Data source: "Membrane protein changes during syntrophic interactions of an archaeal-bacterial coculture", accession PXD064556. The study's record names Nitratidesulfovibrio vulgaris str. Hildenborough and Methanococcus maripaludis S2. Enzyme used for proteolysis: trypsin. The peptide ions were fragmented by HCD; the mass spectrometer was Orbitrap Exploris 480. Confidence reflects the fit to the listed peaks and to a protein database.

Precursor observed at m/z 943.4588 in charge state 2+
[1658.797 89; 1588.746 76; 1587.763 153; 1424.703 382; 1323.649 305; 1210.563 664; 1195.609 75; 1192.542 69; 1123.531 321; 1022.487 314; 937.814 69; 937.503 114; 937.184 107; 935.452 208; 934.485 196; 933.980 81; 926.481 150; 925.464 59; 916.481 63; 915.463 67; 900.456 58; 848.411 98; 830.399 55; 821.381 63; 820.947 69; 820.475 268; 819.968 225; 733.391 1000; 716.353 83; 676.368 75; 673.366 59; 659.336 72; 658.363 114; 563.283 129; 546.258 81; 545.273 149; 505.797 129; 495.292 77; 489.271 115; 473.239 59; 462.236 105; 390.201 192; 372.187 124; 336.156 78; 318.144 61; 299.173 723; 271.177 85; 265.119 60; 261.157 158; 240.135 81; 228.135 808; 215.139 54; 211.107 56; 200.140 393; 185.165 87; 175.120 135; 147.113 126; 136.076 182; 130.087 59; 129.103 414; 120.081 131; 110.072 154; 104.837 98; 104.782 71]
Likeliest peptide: NLAYTLSTSSDPFVENK
Confidence: 90%
Next best: none
Monoisotopic mass: 1884.9105 Da
Bond coverage: 14 of 16
Source protein: Lipoprotein (DVU_2697, Q728A7)
Position in protein: 43-59
Organism: Nitratidesulfovibrio vulgaris
Residues the ladder does not order: N1-L2, P12-F13
What each peak is: imm. F 120.081, y1-H2O+ 129.103, y1-NH3+ 130.087, imm. Y 136.076, y1+ 147.113, a2+ 200.140, b2-NH3+ 211.107, int(TL) 215.139, b2+ 228.135, y2+ 261.157, int(YT) 265.119, a3+ 271.177, b3+ 299.173, int(AYT-H2O) 318.144, int(AYT) 336.156, y3-H2O+ 372.187, y3+ 390.201, b4+ 462.236, int(PFVE) 473.239, y4+ 489.271, b5-H2O+ 545.273, b5-NH3+ 546.258, b5+ 563.283, b6-H2O+ 658.363, b6+ 676.368, y6+ 733.391, y7+ 848.411, y8+ 935.452, y9+ 1022.487, y10+ 1123.531, y11+ 1210.563, y12+ 1323.649, y13+ 1424.703, y14+ 1587.763, y15+ 1658.797